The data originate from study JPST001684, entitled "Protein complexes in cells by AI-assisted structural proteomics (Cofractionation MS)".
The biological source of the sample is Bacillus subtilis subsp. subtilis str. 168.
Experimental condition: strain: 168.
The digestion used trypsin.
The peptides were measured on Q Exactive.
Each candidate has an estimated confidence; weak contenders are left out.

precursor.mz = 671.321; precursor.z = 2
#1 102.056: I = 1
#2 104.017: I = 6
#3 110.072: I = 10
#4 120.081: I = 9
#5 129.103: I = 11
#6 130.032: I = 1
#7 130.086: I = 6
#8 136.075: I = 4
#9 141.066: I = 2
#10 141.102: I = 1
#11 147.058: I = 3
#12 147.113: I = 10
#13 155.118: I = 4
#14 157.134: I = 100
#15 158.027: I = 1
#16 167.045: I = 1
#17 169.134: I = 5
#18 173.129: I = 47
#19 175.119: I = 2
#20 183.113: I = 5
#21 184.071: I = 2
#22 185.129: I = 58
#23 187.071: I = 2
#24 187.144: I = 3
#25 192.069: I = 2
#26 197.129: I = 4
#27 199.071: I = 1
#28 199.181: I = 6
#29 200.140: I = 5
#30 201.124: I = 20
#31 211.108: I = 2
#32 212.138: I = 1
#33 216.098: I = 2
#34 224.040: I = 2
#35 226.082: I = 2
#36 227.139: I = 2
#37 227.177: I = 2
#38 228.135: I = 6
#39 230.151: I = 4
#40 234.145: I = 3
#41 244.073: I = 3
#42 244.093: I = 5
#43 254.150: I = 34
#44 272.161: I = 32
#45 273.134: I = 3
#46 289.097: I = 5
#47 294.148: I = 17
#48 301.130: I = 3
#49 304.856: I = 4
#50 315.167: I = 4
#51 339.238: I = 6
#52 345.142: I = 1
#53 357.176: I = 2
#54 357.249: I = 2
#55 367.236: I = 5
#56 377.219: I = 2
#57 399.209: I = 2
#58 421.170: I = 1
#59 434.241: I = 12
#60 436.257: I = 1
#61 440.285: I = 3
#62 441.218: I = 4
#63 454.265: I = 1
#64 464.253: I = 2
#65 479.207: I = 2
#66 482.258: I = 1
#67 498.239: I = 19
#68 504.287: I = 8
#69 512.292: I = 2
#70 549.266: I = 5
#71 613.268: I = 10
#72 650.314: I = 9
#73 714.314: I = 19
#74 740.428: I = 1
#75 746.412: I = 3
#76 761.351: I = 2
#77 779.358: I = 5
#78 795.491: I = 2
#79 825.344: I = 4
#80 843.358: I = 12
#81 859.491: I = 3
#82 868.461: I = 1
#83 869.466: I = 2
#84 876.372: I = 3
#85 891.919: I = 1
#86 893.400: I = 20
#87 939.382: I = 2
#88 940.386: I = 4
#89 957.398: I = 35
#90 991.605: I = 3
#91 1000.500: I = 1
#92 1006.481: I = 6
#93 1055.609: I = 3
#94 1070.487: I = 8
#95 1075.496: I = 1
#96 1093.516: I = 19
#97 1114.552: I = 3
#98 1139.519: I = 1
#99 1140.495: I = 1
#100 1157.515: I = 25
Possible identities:
#1 ALSLNETDGFM(ox)K [0.99]
Matched intensity: 80% | Cleavages seen: 10 of 11 | Protein match: Dihydrolipoyl dehydrogenase (pdhD, P21880) | Residues the ladder does not order: A1-L2
Ion assignments: [(147.113, "y1"), (294.148, "y2"), (441.218, "y3"), (498.239, "y4"), (613.268, "y5"), (714.314, "y6"), (843.358, "y7"), (957.398, "y8"), (479.207, "y8^2"), (1070.487, "y9"), (1157.515, "y10"), (185.129, "b2"), (272.161, "b3"), (129.103, "y1-18"), (130.086, "y1-17"), (230.151, "y2-64"), (377.219, "y3-64"), (434.241, "y4-64"), (549.266, "y5-64"), (650.314, "y6-64"), (779.358, "y7-64"), (825.344, "y7-18"), (893.400, "y8-64"), (939.382, "y8-18"), (1006.481, "y9-64"), (1093.516, "y10-64"), (1140.495, "y10-17"), (254.150, "b3-18"), (367.236, "b4-18"), (482.258, "b5-17"), (157.134, "a2"), (173.129, "internal LS-28"), (183.113, "internal LS-18"), (200.140, "internal LN-28"), (201.124, "internal LS"), (216.098, "internal NE-28"), (226.082, "internal NE-18"), (228.135, "internal LN"), (244.093, "internal NE"), (315.167, "internal SLN"), (345.142, "internal NET"), (357.176, "internal LNE"), (421.170, "internal TDGF"), (102.056, "E immonium"), (120.081, "F immonium")]